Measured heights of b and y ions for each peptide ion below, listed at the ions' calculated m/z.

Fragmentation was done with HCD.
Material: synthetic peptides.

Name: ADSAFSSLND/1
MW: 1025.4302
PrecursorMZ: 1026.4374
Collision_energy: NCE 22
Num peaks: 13
248.0877 18 y2
345.1405 8 b4
361.1718 9 y3
448.2038 13 y4
492.2089 30 b5
535.2358 66 y5
579.2409 46 b6
666.2729 45 b7
682.3043 74 y6
753.3414 13 y7
779.3570 100 b8
840.3734 18 y8
893.4000 61 b9

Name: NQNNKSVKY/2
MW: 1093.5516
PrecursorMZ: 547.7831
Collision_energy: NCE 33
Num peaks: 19
182.0812 91 y1
243.1088 54 b2
310.1761 100 y2
343.6645 1 b6²⁺
357.1517 7 b3
409.2445 8 y3
426.7323 9 y7²⁺
457.2462 10 b8²⁺
471.1946 14 b4
490.7616 16 y8²⁺
496.2766 31 y4
599.2896 7 b5
624.3715 11 y5
686.3217 25 b6
738.4145 17 y6
785.3900 52 b7
852.4574 62 y7
913.4850 5 b8
980.5160 4 y8

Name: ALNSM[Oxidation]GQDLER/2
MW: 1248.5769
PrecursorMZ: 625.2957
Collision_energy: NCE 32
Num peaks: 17
175.1190 26 y1
185.1284 53 b2
299.1714 15 b3
304.1616 17 y2
386.2034 6 b4
417.2456 25 y3
432.6976 7 y7²⁺
476.2137 11 y8²⁺
532.2725 24 y4
533.2388 13 b5
589.7772 3 y10²⁺
660.3311 14 y5
717.3526 100 y6
864.3880 31 y7
951.4200 48 y8
1065.4629 46 y9
1178.5470 2 y10

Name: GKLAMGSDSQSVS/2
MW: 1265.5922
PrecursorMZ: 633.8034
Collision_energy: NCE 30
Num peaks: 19
106.0499 13 y1
186.1237 37 b2
205.1183 61 y2
292.1503 11 y3
299.2078 28 b3
370.2449 37 b4
380.6866 11 b8²⁺
424.2025 15 b9²⁺
488.2318 43 b10²⁺
501.2854 63 b5
507.2409 11 y5
531.7479 83 b11²⁺
581.2820 13 b12²⁺
645.3389 26 b7
760.3658 48 b8
766.3214 11 y8
847.3978 39 b9
975.4564 59 b10
1062.4884 100 b11

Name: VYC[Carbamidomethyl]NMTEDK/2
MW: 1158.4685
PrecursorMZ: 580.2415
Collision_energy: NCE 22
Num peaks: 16
147.1128 2 y1
262.1397 7 y2
263.1390 35 b2
391.1823 2 y3
423.1697 9 b3
449.1757 17 y7²⁺
492.2300 7 y4
530.7073 32 y8²⁺
537.2126 1 b4
623.2705 4 y5
668.2531 2 b5
737.3134 17 y6
897.3441 100 y7
898.3433 26 b7
1013.3703 2 b8
1060.4073 22 y8

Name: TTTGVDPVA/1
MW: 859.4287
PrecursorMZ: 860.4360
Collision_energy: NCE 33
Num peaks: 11
189.1234 14 y2
203.1026 17 b2
286.1761 100 y3
304.1503 2 b3
361.1718 25 b4
401.2031 34 y4
460.2402 12 b5
575.2672 18 b6
658.3406 4 y7
672.3199 3 b7
771.3883 3 b8

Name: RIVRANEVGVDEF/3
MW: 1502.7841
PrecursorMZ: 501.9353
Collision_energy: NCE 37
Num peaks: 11
166.0863 42 y1
263.1846 2 b4²⁺
355.7246 3 b6²⁺
369.2609 1 b3
420.2459 16 b7²⁺
469.7802 4 b8²⁺
498.2909 35 b9²⁺
547.8251 10 b10²⁺
605.3386 100 b11²⁺
669.8599 10 b12²⁺
995.5745 1 b9

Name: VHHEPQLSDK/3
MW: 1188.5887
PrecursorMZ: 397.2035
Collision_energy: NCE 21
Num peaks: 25
147.1128 27 y1
187.6004 2 b3²⁺
231.6316 6 y4²⁺
237.1346 17 b2
252.1217 18 b4²⁺
262.1397 11 y2
300.6481 20 b5²⁺
344.1872 96 y6²⁺
349.1718 53 y3
364.6774 98 b6²⁺
374.1935 34 b3
421.2194 27 b7²⁺
462.2558 91 y4
464.7354 8 b8²⁺
477.2380 32 y8²⁺
503.2361 46 b4
522.2489 35 b9²⁺
545.7675 100 y9²⁺
590.3144 14 y5
600.2889 7 b5
687.3672 25 y6
728.3475 17 b6
816.4098 5 y7
841.4315 1 b7
953.4687 2 y8

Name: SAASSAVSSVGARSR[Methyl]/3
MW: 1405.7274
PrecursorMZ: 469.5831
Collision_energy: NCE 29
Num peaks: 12
159.0764 29 b2
189.1346 3 y1
230.1135 10 b3
317.1456 3 b4
373.7170 1 y7²⁺
417.2330 11 y8²⁺
466.7672 29 y9²⁺
502.2858 32 y10²⁺
545.8018 45 y11²⁺
589.3178 71 y12²⁺
624.8364 100 y13²⁺
660.3549 5 y14²⁺

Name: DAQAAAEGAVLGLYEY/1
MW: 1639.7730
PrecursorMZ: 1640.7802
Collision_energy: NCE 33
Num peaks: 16
187.0713 4 b2
315.1299 19 b3
386.1670 29 b4
457.2041 48 b5
474.1871 4 y3
528.2413 43 b6
644.2926 2 y5
657.2839 32 b7
714.3053 53 b8
757.3767 11 y6
785.3424 100 b9
856.4451 5 y7
884.4108 37 b10
997.4949 8 b11
1054.5164 12 b12
1167.6005 3 b13

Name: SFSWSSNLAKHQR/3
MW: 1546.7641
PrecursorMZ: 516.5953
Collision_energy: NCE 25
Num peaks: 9
235.1077 15 b2
322.1397 3 b3
440.2365 2 y3
477.2674 3 y8²⁺
520.7834 21 y9²⁺
613.8231 20 y10²⁺
639.3685 1 y5
657.3391 100 y11²⁺
730.8733 1 y12²⁺

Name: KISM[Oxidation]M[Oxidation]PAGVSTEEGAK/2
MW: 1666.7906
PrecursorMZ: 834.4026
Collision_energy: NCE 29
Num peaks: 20
147.1128 17 y1
218.1499 11 y2
242.1863 11 b2
275.1714 28 y3
404.2140 22 y4
533.2566 6 y5
596.7794 11 y12²⁺
623.2891 11 b5
634.3043 11 y6
713.8130 11 y14²⁺
721.3363 28 y7
877.4261 22 y9
947.4689 11 b9
948.4633 11 y10
1045.5160 100 y11
1192.5514 17 y12
1264.5912 6 b12
1393.6338 6 b13
1426.6189 17 y14
1521.6924 6 b15

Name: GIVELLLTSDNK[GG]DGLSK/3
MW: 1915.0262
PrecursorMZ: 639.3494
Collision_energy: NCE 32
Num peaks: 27
147.1128 10 y1
171.1128 47 b2
234.1448 21 y2
270.1812 22 b3
347.2289 3 y3
381.2112 2 y6²⁺
399.2238 11 b4
404.2504 19 y4
438.2327 3 y7²⁺
495.7462 4 y8²⁺
512.3079 6 b5
519.2773 17 y5
539.2622 12 y9²⁺
589.7860 30 y10²⁺
625.3920 4 b6
646.3281 29 y11²⁺
702.8701 25 y12²⁺
759.4121 18 y13²⁺
761.4152 10 y6
823.9334 13 y14²⁺
873.4677 8 y15²⁺
875.4581 22 y7
990.4850 22 y8
1077.5171 65 y9
1178.5648 100 y10
1291.6488 49 y11
1404.7329 13 y12